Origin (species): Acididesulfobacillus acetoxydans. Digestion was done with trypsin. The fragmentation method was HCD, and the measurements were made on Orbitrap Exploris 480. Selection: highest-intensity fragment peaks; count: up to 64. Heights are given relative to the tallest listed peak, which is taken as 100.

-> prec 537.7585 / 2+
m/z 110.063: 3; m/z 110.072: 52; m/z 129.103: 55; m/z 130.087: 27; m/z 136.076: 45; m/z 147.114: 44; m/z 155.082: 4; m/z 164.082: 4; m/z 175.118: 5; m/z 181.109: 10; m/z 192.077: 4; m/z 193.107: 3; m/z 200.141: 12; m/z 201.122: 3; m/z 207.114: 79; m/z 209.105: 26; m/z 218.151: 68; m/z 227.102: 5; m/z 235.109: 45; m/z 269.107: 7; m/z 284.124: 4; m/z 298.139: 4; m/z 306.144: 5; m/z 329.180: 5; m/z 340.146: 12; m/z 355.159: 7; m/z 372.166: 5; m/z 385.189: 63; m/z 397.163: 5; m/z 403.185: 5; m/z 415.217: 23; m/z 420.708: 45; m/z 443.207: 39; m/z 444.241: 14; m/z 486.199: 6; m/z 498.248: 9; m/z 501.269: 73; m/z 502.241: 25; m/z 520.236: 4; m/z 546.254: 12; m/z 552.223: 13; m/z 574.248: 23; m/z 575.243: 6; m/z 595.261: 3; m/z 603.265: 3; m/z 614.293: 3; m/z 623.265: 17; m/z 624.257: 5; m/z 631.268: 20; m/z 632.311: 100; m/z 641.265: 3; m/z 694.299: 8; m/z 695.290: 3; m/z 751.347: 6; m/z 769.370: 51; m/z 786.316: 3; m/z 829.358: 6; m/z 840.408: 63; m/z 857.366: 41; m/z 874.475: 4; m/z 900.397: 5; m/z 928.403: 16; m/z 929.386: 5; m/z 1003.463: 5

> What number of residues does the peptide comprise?
A total of 10 residues.

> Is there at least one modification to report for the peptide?
None to report.

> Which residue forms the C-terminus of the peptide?
K, lysine.

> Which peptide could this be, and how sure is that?
* AYAHMGPEAK: 99%

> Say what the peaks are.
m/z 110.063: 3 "n/a"; m/z 110.072: 52 "immonium H"; m/z 129.103: 55 "y1-H2O"; m/z 130.087: 27 "y1-NH3"; m/z 136.076: 45 "immonium Y"; m/z 147.114: 44 "y1"; m/z 155.082: 4 "int(GP)"; m/z 164.082: 4 "n/a"; m/z 175.118: 5 "n/a"; m/z 181.109: 10 "int(AH-CO)"; m/z 192.077: 4 "n/a"; m/z 193.107: 3 "n/a"; m/z 200.141: 12 "y2-H2O"; m/z 201.122: 3 "y2-NH3"; m/z 207.114: 79 "a2"; m/z 209.105: 26 "int(AH)"; m/z 218.151: 68 "y2"; m/z 227.102: 5 "int(PE)"; m/z 235.109: 45 "b2"; m/z 269.107: 7 "int(HM)"; m/z 284.124: 4 "int(GPE)"; m/z 298.139: 4 "n/a"; m/z 306.144: 5 "b3"; m/z 329.180: 5 "y3-H2O"; m/z 340.146: 12 "int(AHM)"; m/z 355.159: 7 "n/a"; m/z 372.166: 5 "int(YAH)"; m/z 385.189: 63 "y7(2+)"; m/z 397.163: 5 "n/a"; m/z 403.185: 5 "n/a"; m/z 415.217: 23 "n/a"; m/z 420.708: 45 "y8(2+)"; m/z 443.207: 39 "b4"; m/z 444.241: 14 "n/a"; m/z 486.199: 6 "n/a"; m/z 498.248: 9 "n/a"; m/z 501.269: 73 "y5"; m/z 502.241: 25 "y9(2+)"; m/z 520.236: 4 "n/a"; m/z 546.254: 12 "a5"; m/z 552.223: 13 "n/a"; m/z 574.248: 23 "b5"; m/z 575.243: 6 "n/a"; m/z 595.261: 3 "n/a"; m/z 603.265: 3 "n/a"; m/z 614.293: 3 "n/a"; m/z 623.265: 17 "n/a"; m/z 624.257: 5 "n/a"; m/z 631.268: 20 "b6"; m/z 632.311: 100 "y6"; m/z 641.265: 3 "n/a"; m/z 694.299: 8 "n/a"; m/z 695.290: 3 "n/a"; m/z 751.347: 6 "n/a"; m/z 769.370: 51 "y7"; m/z 786.316: 3 "n/a"; m/z 829.358: 6 "n/a"; m/z 840.408: 63 "y8"; m/z 857.366: 41 "b8"; m/z 874.475: 4 "n/a"; m/z 900.397: 5 "n/a"; m/z 928.403: 16 "b9"; m/z 929.386: 5 "n/a"; m/z 1003.463: 5 "y9"